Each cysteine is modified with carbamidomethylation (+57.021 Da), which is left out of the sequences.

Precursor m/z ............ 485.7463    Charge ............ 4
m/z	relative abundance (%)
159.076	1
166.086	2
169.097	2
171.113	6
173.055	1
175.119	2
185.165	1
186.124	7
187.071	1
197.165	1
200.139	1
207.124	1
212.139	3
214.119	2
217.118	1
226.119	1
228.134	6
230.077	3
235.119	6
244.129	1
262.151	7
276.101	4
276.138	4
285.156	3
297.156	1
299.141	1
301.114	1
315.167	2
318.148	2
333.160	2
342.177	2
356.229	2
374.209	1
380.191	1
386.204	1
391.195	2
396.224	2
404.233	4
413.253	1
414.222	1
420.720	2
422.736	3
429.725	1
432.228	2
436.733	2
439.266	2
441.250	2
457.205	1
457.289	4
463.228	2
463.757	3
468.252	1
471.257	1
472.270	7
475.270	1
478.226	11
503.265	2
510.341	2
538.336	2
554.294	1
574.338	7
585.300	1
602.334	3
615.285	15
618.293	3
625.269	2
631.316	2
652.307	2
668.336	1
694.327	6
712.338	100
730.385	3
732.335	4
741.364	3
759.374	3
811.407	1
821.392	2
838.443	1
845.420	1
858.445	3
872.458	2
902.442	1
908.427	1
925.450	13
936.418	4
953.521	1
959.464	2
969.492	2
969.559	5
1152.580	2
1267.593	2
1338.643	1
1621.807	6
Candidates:
* AVM[Oxidation]KGVADGGINVPHSESR [near certain]
Modified residues: oxidation on M3
Calculated mass: 1938.9582 Da
Error: -1.1 ppm
Cleavages seen: 16 of 18
Protein: Large ribosomal subunit protein uL18 (rpl-5, P49405)
Termini: one end was not made by the enzyme
Residues whose order the peaks leave open: A1-V2, K4-G5
Identified fragments: 175.119 is y1, 262.151 is y2, 391.195 is y3, 478.226 is y4, 615.285 is y5, 712.338 is y6, 811.407 is y7, 925.450 is y8, 463.228 is y8^2+, 1152.580 is y11, 1267.593 is y12, 1338.643 is y13, 171.113 is b2, 318.148 is b3, 503.265 is b5, 602.334 is b6, 845.420 is b9, 902.442 is b10, 299.141 is y5-H2O^2+, 694.327 is y6-H2O, 908.427 is y8-NH3, 439.266 is b5-CH4SO, 538.336 is b6-CH4SO, 838.443 is b10-CH4SO, 475.270 is a5, 574.338 is a6, 159.076 is int AD-CO, 173.055 is int DG, 186.124 is int KG, 187.071 is int AD, 200.139 is int IN-CO, 207.124 is int PH-CO, 214.119 is int NV, 228.134 is int IN, 230.077 is int DGG, 235.119 is int PH, 276.138 is int M[Oxidation]K, 285.156 is int GIN, 301.114 is int ADGG, 333.160 is int M[Oxidation]KG, 342.177 is int GGIN, 356.229 is int KGVA, 432.228 is int VM[Oxidation]KG

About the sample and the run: Species sampled: Caenorhabditis elegans. Conditions of this sample: strain: syp-4::ha(ie29); gfp::cosa-1(meIs8); genotype: HA-tagged SYP-4, GFP-tagged COSA-1; material: meiotic nuclei from germline; time: young adult (48 hours after L1); medium: peptone-enriched nematode growth medium with E. coli OP50; treatment: bait: anti-HA antibody (SYP-4::HA); extract: anti-HA immunoprecipitation, in-gel digestion. Digestion of the proteins employed chymotrypsin.